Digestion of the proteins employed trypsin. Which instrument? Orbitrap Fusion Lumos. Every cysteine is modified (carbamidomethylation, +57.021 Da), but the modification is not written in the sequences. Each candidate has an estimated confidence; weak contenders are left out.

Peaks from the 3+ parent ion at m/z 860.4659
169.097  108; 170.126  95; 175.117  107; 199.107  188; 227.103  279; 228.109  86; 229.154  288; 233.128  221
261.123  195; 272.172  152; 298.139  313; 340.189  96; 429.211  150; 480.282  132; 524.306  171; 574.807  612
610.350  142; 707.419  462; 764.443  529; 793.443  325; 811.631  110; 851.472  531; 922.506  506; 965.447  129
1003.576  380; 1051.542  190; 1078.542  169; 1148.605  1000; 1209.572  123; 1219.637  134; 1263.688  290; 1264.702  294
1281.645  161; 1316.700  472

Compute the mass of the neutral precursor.
That works out to 2578.376 Da: (m/z − 1.00728) × 3.

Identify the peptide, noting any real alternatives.
LPELAPTAPLPYPAPEASGPPAVAPR
Confidence: 0.99

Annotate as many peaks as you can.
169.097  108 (int AP); 170.126  95 (unknown); 175.117  107 (y1); 199.107  188 (int PT); 227.103  279 (int PE); 228.109  86 (unknown); 229.154  288 (unknown); 233.128  221 (int PY-CO)
261.123  195 (int PY); 272.172  152 (y2); 298.139  313 (int APE); 340.189  96 (b3); 429.211  150 (int PYPA); 480.282  132 (int PTAPL); 524.306  171 (b5); 574.807  612 (y12 2+)
610.350  142 (unknown); 707.419  462 (y7); 764.443  529 (y8); 793.443  325 (b8); 811.631  110 (unknown); 851.472  531 (y9); 922.506  506 (y10); 965.447  129 (unknown)
1003.576  380 (b10); 1051.542  190 (y11); 1078.542  169 (unknown); 1148.605  1000 (y12); 1209.572  123 (unknown); 1219.637  134 (y13); 1263.688  290 (b12); 1264.702  294 (b12 M+1)
1281.645  161 (unknown); 1316.700  472 (y14)

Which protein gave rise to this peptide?
Vacuolar protein sorting-associated protein 37B (VPS37B, Q9H9H4), residues 180 to 205.

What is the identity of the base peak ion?
The peak at m/z 1148.605 belongs to y12, i.e. the last 12 residues (PEASGPPAVAPR), charge 1+.

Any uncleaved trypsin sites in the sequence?
Count: 0.

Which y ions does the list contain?
y1, y2, y7, y8, y9, y10, y11, y12, y13 and y14.